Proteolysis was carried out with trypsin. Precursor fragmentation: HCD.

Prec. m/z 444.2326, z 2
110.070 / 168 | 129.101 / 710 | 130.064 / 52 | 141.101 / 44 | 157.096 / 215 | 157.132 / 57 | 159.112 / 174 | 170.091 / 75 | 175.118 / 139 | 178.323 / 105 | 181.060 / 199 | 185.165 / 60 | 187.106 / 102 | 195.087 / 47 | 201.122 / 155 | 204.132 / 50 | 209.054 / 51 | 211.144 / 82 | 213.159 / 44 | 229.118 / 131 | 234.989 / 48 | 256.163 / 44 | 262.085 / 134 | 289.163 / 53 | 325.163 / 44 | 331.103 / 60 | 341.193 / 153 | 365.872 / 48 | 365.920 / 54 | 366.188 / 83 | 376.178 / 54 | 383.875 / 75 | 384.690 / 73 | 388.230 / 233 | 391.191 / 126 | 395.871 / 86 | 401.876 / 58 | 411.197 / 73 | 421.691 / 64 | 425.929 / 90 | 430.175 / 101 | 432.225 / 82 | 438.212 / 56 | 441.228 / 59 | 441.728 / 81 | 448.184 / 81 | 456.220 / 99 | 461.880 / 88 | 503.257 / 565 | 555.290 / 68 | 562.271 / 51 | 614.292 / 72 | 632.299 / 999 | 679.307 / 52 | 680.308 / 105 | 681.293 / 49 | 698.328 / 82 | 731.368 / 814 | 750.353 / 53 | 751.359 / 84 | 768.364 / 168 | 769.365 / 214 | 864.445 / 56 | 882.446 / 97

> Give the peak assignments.
y1 +R = 175.118; y2 +N = 289.163; y3 +V = 388.230; y4 +D = 503.257; y5 +E = 632.299; y6 +V = 731.368; y6++ = 366.188; b2 +GV = 157.096; b3 +V = 256.163; y5-H2O = 614.292; a2 = 129.101; internal-VE-CO = 201.122; internal-VE = 229.118

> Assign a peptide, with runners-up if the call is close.
- GVVEDVNR [almost certain, 99%]

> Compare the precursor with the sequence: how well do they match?
m/z (calc) = 444.2327; error = -0.2 ppm.

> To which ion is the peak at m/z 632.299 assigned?
m/z 632.299 represents y5, namely the last 5 residues (EDVNR), charge 1+.

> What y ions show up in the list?
y1, y2, y3, y4, y5 and y6.

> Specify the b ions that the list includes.
b2 and b3.